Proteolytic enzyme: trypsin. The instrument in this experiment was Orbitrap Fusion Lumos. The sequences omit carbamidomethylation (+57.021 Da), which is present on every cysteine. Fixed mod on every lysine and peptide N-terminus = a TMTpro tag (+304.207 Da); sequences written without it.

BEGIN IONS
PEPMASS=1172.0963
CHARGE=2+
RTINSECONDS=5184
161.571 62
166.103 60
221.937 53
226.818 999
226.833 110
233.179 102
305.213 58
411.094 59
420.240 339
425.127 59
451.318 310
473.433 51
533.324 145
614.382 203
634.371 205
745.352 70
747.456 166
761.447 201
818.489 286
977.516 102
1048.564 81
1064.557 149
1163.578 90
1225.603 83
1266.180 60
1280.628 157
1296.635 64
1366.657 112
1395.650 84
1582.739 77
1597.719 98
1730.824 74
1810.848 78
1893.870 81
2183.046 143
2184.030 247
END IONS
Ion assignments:
- intact tag, 305.213
- b1, 420.240
- y1, 451.318
- b2, 533.324
- y2, 614.382
- b3, 634.371
- b4, 747.456
- y3, 761.447
- b5, 818.489
- y5, 977.516
- y6, 1048.564
- b7, 1064.557
- parent-NH3^2, 1163.578
- b10, 1366.657
- b12, 1582.739
- y13, 1810.848
Possible identities: {"DITLAMDCAASEFYK": "99%"}
PTMs: only the fixed ones | Theoretical neutral mass: 2342.1784 Da | Intensity explained: 49% | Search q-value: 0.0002 | Neutral mass: 2342.178 Da | Order not shown by the fragments: M6-D7, C8-A9, S11-E12